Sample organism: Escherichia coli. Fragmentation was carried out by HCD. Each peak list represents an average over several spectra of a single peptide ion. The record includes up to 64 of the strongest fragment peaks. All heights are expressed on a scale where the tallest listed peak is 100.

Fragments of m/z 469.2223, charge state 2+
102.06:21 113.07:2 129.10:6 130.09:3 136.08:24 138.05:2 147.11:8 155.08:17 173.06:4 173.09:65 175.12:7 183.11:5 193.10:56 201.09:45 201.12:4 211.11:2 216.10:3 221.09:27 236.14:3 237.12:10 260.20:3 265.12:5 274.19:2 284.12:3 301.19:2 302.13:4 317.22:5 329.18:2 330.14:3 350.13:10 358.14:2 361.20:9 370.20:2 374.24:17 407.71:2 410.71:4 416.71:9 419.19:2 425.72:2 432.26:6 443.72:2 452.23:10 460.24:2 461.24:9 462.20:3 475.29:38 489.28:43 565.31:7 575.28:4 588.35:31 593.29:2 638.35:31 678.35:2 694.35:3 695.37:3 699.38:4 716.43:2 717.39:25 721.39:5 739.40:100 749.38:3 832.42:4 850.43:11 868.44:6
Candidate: N[+0.9840]GAEIYNR
Confidence: 90%
Molecular formula: C39H60N12O15; Share of listed intensity explained: 10%; Bonds covered: 5 of 7; Residues the ladder does not order: N1-G2, Y6-N7
Labelled peaks:
102.06: imm E
136.08: imm Y
173.06: b2
175.12: y1
216.10: a3
452.23: y3
565.31: y4
694.35: y5